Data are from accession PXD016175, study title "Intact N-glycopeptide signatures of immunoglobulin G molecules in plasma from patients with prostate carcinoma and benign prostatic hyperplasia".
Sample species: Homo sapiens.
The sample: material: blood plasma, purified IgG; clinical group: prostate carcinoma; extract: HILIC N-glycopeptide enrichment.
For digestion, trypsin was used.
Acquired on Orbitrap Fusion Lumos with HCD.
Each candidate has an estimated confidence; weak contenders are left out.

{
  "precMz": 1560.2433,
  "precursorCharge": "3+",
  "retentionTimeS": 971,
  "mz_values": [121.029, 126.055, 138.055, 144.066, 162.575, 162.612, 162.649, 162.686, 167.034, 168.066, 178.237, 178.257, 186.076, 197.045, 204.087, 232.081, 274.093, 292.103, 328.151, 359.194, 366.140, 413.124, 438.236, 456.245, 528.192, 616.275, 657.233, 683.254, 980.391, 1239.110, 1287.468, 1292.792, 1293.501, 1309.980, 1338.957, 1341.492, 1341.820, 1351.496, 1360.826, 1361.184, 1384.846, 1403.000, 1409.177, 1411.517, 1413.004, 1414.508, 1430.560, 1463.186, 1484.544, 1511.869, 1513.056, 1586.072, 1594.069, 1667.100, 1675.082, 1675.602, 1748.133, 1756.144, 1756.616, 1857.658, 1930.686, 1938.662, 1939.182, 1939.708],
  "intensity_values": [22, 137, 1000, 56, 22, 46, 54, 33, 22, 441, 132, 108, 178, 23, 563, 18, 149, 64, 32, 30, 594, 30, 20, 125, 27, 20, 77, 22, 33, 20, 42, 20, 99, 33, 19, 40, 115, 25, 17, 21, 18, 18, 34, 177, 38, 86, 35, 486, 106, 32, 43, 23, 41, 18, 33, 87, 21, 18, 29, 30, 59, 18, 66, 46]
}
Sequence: HC[+57.0215]DGN[+2059.7349]VSSC[+57.0215]GDHPSEGC[+57.0215]FC[+57.0215]PPDK
Certainty: fairly high, 90%
Next best: none close
Formula: C182H280N38O97S4
Theoretical neutral mass: 4677.7028 Da
Mass error: +1.1 ppm
Matched intensity: 66%
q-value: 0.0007
From protein: von Willebrand factor (VWF, P04275)
Location: 2219-2241
Protein's organism: Homo sapiens
Measured neutral mass: 4677.708 Da
Residues whose order the peaks leave open: H1-D3, G4-V6, S7-D11, P13-E15, G16-F18, P21-K23
Ions assigned: y3 = 359.194, y4 = 456.245, y5 = 616.275, y8 = 980.391, y11 = 1293.501, y12 = 1430.560, b3 = 413.124, b6 = 683.254, y4-H2O = 438.236, oxonium HexNAc fragment = 138.055, oxonium HexNAc fragment = 144.066, oxonium HexNAc-2H2O = 168.066, oxonium HexNAc-H2O = 186.076, oxonium HexNAc = 204.087, oxonium NeuAc-H2O = 274.093, oxonium NeuAc = 292.103, oxonium HexHexNAc = 366.140, oxonium Hex2HexNAc = 528.192, oxonium HexHexNAcNeuAc = 657.233, Y0++ = 1309.980, Y1++ = 1411.517, Y1+Fuc++ = 1484.544, Y2++ = 1513.056, Y2+Fuc++ = 1586.072, Y3++ = 1594.069, Y5++ = 1756.144